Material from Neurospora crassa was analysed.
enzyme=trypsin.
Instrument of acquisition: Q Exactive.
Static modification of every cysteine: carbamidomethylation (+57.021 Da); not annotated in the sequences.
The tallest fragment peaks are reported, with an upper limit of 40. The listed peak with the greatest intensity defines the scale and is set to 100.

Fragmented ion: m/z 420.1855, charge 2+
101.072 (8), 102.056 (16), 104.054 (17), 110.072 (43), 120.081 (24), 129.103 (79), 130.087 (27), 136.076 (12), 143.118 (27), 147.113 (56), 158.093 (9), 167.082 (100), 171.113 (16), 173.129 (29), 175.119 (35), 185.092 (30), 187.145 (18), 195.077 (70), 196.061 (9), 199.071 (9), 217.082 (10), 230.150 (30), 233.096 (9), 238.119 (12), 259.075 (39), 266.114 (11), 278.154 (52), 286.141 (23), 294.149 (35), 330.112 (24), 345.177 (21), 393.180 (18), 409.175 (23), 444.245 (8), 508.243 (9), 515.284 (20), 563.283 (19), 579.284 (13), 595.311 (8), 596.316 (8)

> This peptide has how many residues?
Residue count: 7.

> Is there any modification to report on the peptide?
Yes, modified as follows: oxidation on M2.

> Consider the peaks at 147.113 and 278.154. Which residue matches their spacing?
The spacing of 131.041 matches methionine (M), whose residue mass is 131.040.

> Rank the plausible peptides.
1. EM(+15.99)AVDMK (prob. 0.95)

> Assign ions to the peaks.
102.056 a1; 104.054 imm M; 129.103 y1-H2O; 130.087 y1-NH3; 147.113 y1; 238.119 y4-NH3++; 259.075 b2-H2O; 278.154 y2; 286.141 int(AVD); 330.112 b3-H2O; 393.180 y3; 563.283 y5

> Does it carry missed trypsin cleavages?
Missed cleavages: none.